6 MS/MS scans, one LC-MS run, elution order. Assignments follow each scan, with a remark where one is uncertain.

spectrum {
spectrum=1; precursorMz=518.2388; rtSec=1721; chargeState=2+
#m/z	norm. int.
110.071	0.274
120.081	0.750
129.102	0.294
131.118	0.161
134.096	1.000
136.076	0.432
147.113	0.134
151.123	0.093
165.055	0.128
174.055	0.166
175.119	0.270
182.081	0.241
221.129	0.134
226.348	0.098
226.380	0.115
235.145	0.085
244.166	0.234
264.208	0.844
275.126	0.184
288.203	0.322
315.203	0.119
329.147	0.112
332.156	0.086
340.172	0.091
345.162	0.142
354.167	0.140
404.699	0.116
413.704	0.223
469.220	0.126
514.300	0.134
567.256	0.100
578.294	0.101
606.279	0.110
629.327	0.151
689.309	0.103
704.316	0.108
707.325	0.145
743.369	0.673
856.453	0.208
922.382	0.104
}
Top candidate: unidentified

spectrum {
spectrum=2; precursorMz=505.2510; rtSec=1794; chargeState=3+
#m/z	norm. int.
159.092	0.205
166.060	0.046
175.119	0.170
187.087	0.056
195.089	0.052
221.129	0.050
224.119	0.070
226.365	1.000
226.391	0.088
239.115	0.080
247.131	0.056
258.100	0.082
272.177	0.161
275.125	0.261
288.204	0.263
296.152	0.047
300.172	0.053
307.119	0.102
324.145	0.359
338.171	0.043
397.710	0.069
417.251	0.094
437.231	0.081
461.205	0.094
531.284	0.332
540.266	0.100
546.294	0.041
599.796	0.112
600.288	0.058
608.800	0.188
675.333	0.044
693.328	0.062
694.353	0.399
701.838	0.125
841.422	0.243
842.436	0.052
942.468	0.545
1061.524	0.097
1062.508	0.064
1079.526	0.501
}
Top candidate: no confident match

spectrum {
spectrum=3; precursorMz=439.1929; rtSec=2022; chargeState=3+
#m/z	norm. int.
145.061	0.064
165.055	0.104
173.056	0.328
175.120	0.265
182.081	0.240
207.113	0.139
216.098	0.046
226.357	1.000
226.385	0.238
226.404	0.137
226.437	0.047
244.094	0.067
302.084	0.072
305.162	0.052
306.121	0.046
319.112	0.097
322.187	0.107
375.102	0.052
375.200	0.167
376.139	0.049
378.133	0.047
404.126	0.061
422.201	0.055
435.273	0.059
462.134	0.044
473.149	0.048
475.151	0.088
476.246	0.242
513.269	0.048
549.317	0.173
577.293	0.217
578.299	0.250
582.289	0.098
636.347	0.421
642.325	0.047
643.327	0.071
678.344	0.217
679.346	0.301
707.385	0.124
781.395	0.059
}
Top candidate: unidentified

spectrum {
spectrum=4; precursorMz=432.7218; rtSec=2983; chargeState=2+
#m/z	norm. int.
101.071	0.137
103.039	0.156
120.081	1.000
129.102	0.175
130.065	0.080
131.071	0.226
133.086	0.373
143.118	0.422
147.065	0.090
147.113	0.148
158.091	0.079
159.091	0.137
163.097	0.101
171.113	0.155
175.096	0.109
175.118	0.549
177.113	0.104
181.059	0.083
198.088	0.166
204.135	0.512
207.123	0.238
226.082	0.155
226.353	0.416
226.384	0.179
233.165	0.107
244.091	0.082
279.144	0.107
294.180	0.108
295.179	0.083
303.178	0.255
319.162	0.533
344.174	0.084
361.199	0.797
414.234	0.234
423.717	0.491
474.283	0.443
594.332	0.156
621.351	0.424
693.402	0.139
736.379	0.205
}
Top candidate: none found

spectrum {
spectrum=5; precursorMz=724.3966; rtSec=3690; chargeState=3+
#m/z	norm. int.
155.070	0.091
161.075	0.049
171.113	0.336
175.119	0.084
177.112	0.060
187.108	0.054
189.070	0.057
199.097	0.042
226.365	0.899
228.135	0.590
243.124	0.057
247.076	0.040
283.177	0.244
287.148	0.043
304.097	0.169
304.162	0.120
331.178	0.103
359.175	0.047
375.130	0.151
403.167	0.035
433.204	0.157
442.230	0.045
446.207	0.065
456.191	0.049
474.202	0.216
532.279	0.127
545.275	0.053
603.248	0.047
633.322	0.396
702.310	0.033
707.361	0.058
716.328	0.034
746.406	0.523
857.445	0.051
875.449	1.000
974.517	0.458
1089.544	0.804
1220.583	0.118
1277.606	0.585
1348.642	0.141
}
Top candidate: no confident match
A peptide near this m/z would explain some peaks: VAGMDVELTVEER/2 at m/z 724.36, with 171.113 [b2], 175.119 [y1], 228.135 [b3], 304.162 [y2], 359.175 [b4], 433.204 [y3], 474.202 [b5], 633.322 [y5], 702.310 [b7], 746.406 [y6], 875.449 [y7], 974.517 [y8], 1089.544 [y9], 1220.583 [y10], 1277.606 [y11], 1348.642 [y12]

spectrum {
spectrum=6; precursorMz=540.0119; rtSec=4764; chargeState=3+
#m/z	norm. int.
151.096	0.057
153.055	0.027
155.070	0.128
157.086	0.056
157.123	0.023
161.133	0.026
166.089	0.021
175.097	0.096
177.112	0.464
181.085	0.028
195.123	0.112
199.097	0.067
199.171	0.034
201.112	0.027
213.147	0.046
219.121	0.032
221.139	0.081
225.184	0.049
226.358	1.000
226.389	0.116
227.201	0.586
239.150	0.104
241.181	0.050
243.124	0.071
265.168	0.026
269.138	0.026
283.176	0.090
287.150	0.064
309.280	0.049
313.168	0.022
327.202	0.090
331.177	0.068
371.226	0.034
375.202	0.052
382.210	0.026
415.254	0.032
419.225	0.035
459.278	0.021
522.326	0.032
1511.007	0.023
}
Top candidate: none found

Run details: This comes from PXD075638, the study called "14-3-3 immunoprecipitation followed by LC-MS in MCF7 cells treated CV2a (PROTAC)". Sample source (organism): Homo sapiens. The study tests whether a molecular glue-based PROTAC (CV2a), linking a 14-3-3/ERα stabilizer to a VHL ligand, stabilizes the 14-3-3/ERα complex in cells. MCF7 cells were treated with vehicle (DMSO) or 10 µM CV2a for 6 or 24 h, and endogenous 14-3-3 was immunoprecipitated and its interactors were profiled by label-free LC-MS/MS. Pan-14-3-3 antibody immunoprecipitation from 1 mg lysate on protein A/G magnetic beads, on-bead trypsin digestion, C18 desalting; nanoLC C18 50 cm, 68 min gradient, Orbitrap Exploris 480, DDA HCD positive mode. Sample conditions: strain: MCF7; material: cells; extract: pan-14-3-3 immunoprecipitation. Digestion of the proteins employed trypsin. The fragmentation method was HCD, and the measurements were made on Orbitrap Exploris 480.